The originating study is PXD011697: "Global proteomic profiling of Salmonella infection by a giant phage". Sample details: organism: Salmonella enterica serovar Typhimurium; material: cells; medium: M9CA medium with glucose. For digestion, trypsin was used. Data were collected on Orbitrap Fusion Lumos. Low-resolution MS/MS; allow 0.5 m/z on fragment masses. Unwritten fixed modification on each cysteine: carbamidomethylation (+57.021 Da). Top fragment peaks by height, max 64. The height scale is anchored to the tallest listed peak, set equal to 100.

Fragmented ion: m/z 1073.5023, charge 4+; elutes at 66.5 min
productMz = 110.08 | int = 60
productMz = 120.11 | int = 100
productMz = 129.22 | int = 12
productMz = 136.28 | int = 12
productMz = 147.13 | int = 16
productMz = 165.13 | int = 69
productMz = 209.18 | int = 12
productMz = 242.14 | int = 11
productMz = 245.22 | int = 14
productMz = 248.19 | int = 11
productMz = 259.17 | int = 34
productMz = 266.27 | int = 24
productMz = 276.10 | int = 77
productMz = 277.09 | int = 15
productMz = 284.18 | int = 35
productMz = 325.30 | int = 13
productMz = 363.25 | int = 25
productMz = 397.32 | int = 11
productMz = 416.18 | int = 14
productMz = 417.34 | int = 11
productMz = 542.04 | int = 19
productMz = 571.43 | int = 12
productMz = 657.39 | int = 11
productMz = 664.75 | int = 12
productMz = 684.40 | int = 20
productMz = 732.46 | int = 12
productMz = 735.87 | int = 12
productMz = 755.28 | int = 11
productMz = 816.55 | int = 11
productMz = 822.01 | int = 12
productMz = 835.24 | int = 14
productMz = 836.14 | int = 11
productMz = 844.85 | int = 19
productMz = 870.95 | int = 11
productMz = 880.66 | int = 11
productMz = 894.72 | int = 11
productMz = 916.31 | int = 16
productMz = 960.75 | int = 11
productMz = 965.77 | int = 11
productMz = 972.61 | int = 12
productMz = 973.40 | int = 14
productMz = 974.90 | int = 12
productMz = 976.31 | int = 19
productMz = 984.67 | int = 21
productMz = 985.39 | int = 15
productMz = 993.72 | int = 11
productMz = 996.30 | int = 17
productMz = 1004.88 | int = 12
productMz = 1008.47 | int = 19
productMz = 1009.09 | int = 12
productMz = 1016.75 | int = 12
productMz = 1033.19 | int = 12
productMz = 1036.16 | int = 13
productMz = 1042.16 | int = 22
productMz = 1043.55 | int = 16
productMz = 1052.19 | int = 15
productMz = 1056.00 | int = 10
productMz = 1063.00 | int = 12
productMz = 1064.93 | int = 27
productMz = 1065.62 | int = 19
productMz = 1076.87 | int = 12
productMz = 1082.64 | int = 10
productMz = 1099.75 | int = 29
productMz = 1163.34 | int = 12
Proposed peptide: FQSAM[Oxidation]TAAGDHRPITTEIAHATPFYYAEDEHQQYLHK
Probability correct: 90%
Other contenders: none
Chemical formula: C191H276N52O60S
Calculated monoisotopic mass: 4289.9865 Da
Mass error: -1.5 ppm
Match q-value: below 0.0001
Observed mass: 4289.980 Da
Identified fragments:
productMz = 110.08 | int = 60 | assignment = H immonium
productMz = 120.11 | int = 100 | assignment = F immonium
productMz = 129.22 | int = 12 | assignment = none
productMz = 136.28 | int = 12 | assignment = none
productMz = 147.13 | int = 16 | assignment = y1
productMz = 165.13 | int = 69 | assignment = none
productMz = 209.18 | int = 12 | assignment = none
productMz = 242.14 | int = 11 | assignment = none
productMz = 245.22 | int = 14 | assignment = none
productMz = 248.19 | int = 11 | assignment = a2
productMz = 259.17 | int = 34 | assignment = b2-NH3
productMz = 266.27 | int = 24 | assignment = none
productMz = 276.10 | int = 77 | assignment = b2
productMz = 277.09 | int = 15 | assignment = none
productMz = 284.18 | int = 35 | assignment = y2
productMz = 325.30 | int = 13 | assignment = none
productMz = 363.25 | int = 25 | assignment = b3
productMz = 397.32 | int = 11 | assignment = y3
productMz = 416.18 | int = 14 | assignment = b4-H2O
productMz = 417.34 | int = 11 | assignment = none
productMz = 542.04 | int = 19 | assignment = none
productMz = 571.43 | int = 12 | assignment = none
productMz = 657.39 | int = 11 | assignment = none
productMz = 664.75 | int = 12 | assignment = none
productMz = 684.40 | int = 20 | assignment = none
productMz = 732.46 | int = 12 | assignment = none
productMz = 735.87 | int = 12 | assignment = none
productMz = 755.28 | int = 11 | assignment = none
productMz = 816.55 | int = 11 | assignment = y6
productMz = 822.01 | int = 12 | assignment = none
productMz = 835.24 | int = 14 | assignment = none
productMz = 836.14 | int = 11 | assignment = none
productMz = 844.85 | int = 19 | assignment = none
productMz = 870.95 | int = 11 | assignment = none
productMz = 880.66 | int = 11 | assignment = none
productMz = 894.72 | int = 11 | assignment = none
productMz = 916.31 | int = 16 | assignment = none
productMz = 960.75 | int = 11 | assignment = none
productMz = 965.77 | int = 11 | assignment = none
productMz = 972.61 | int = 12 | assignment = b18++
productMz = 973.40 | int = 14 | assignment = none
productMz = 974.90 | int = 12 | assignment = none
productMz = 976.31 | int = 19 | assignment = none
productMz = 984.67 | int = 21 | assignment = y15++
productMz = 985.39 | int = 15 | assignment = none
productMz = 993.72 | int = 11 | assignment = none
productMz = 996.30 | int = 17 | assignment = none
productMz = 1004.88 | int = 12 | assignment = none
productMz = 1008.47 | int = 19 | assignment = b19++
productMz = 1009.09 | int = 12 | assignment = none
productMz = 1016.75 | int = 12 | assignment = none
productMz = 1033.19 | int = 12 | assignment = none
productMz = 1036.16 | int = 13 | assignment = none
productMz = 1042.16 | int = 22 | assignment = none
productMz = 1043.55 | int = 16 | assignment = none
productMz = 1052.19 | int = 15 | assignment = none
productMz = 1056.00 | int = 10 | assignment = none
productMz = 1063.00 | int = 12 | assignment = none
productMz = 1064.93 | int = 27 | assignment = none
productMz = 1065.62 | int = 19 | assignment = none
productMz = 1076.87 | int = 12 | assignment = b20++
productMz = 1082.64 | int = 10 | assignment = y8
productMz = 1099.75 | int = 29 | assignment = none
productMz = 1163.34 | int = 12 | assignment = none